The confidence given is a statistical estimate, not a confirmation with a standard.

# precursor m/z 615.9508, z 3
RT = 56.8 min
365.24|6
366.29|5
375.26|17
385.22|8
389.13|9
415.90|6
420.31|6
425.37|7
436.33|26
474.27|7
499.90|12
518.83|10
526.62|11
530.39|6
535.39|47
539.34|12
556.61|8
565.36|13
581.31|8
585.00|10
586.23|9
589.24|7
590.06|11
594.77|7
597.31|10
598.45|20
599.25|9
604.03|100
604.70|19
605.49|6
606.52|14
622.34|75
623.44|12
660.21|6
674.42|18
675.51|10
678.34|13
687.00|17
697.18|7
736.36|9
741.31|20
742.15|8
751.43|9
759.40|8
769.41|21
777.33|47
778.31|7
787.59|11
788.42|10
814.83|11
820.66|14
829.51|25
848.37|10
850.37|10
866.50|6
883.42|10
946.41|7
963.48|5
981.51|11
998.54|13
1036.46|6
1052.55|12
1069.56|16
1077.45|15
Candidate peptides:
1. STGEVM[Oxidation]GVADNFGEAFAK, probability 0.99
PTMs: oxidation on M6
Share of listed intensity explained: 71%
Bond coverage: 14 of 17
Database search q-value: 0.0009
From protein: Carbamoyl phosphate synthase large chain (carB, A0A4Q0T181)
Residues whose order the peaks leave open: S1-T2, G3-E4, M6-G7
Interpreted peaks:
365.24|6 = y3
366.29|5 = ?
375.26|17 = b4
385.22|8 = y7^2
389.13|9 = ?
415.90|6 = b9-H2O^2
420.31|6 = ?
425.37|7 = ?
436.33|26 = y4
474.27|7 = b5
499.90|12 = y9^2
518.83|10 = ?
526.62|11 = ?
530.39|6 = b11-H2O^2
535.39|47 = y10^2
539.34|12 = b11^2
556.61|8 = ?
565.36|13 = y5
581.31|8 = ?
585.00|10 = y11^2
586.23|9 = ?
589.24|7 = ?
590.06|11 = ?
594.77|7 = ?
597.31|10 = ?
598.45|20 = ?
599.25|9 = ?
604.03|100 = b12-H2O^2
604.70|19 = ?
605.49|6 = ?
606.52|14 = ?
622.34|75 = y6
623.44|12 = y6+i
660.21|6 = ?
674.42|18 = ?
675.51|10 = ?
678.34|13 = b7
687.00|17 = y13^2
697.18|7 = ?
736.36|9 = y14^2
741.31|20 = b15^2
742.15|8 = ?
751.43|9 = y7-H2O
759.40|8 = b8-H2O
769.41|21 = y7
777.33|47 = b8
778.31|7 = b8+i
787.59|11 = ?
788.42|10 = ?
814.83|11 = b16^2
820.66|14 = ?
829.51|25 = y16^2
848.37|10 = b9
850.37|10 = b17^2
866.50|6 = y8-NH3
883.42|10 = y8
946.41|7 = ?
963.48|5 = b10
981.51|11 = y9-NH3
998.54|13 = y9
1036.46|6 = ?
1052.55|12 = y10-NH3
1069.56|16 = y10
1077.45|15 = b11

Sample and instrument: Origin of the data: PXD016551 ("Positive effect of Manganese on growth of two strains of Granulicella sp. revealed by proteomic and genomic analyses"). The sample derives from Granulicella sp. Sample conditions: strain: WH15; genome: CP042596; material: cells (cytosolic protein extract); time: day 4 of growth; medium: PSYL5 medium. The digestion used trypsin. MS2 spectra: CID, acquired on LTQ Orbitrap Velos. Fragment m/z values are accurate only to about 0.5.